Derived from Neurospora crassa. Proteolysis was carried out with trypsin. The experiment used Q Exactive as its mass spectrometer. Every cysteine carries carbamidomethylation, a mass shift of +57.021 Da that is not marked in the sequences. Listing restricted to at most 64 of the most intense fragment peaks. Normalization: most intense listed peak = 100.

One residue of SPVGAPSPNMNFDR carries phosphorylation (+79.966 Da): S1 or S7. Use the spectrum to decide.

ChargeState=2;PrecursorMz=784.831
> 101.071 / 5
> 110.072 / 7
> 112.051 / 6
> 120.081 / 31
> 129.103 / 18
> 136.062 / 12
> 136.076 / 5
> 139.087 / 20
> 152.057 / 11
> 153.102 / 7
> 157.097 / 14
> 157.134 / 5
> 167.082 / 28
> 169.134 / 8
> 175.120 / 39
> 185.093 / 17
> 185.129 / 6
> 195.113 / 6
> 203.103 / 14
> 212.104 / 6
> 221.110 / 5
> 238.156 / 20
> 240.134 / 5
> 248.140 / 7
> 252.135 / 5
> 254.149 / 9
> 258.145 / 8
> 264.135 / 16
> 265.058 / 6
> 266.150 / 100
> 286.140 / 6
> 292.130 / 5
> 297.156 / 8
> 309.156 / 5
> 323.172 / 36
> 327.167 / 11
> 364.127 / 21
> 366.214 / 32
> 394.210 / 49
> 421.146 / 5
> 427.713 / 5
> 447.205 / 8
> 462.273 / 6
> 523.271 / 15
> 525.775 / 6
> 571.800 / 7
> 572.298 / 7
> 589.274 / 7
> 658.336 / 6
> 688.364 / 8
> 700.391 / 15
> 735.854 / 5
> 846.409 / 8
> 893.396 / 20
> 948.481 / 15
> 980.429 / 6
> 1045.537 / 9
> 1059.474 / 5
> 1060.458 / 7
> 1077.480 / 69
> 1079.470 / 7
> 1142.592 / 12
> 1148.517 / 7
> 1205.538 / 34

S1 accounts for b3 at 364.127, y9 at 1077.480 and y11 at 1205.538, which S7 cannot do. The modification lies on S1, hence S[Phospho]PVGAPSPNMNFDR.

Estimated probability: 0.99
Identified fragments:
- 266.150: b3-H3PO4
- 1077.480: y9
- 394.210: b5-H3PO4
- 175.120: y1
- 323.172: b4-H3PO4
- 1205.538: y11
- 120.081: imm(F)
- 167.082: b2-H3PO4
- 364.127: b3
- 893.396: y7
- 129.103: internal-VG-CO
- 185.093: internal-PS
- 157.097: internal-VG
- 254.149: internal-PVG
- 447.205: y7++
- 1060.458: y9-NH3
- 1148.517: y10
- 212.104: internal-PN
- 265.058: b2
- 980.429: y8
- 1059.474: y9-H2O
- 421.146: b4